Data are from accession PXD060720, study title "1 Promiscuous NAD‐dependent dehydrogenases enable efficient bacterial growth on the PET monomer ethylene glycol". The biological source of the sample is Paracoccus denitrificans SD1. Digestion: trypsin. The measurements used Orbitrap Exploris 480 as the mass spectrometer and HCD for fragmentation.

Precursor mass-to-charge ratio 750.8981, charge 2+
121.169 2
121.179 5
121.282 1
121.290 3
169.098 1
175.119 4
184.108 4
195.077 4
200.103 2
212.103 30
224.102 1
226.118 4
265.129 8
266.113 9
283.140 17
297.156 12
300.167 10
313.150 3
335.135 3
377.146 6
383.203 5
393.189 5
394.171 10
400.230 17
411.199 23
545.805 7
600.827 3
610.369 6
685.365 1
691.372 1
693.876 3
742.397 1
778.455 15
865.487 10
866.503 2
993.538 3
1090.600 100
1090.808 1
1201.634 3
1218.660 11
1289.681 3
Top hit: NPAQPQSPAPIPQR
Confidence: firm
Formula: C65H105N21O20
Calculated mass: 1499.7845 Da
Precursor mass error: -1.9 ppm
Matched intensity: 89%
Bonds covered: 10 of 13
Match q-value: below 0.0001
Taxon: Paracoccus denitrificans
Assignments: {"int. PA": 169.10, "y1": 175.12, "a2": 184.11, "b2-NH3": 195.08, "int. AQ": 200.10, "b2": 212.10, "int. QP": 226.12, "b3-H2O": 265.13, "b3-NH3": 266.11, "b3": 283.14, "int. PAQ": 297.16, "int. PQS": 313.15, "y3-NH3": 383.20, "b4-H2O": 393.19, "b4-NH3": 394.17, "y3": 400.23, "b4": 411.20, "y10²⁺": 545.81, "y11-H2O²⁺": 600.83, "y5": 610.37, "y13-NH3²⁺": 685.37, "y13²⁺": 693.88, "y7": 778.46, "y8": 865.49, "y9": 993.54, "y10": 1090.60, "y11-NH3": 1201.63, "y11": 1218.66}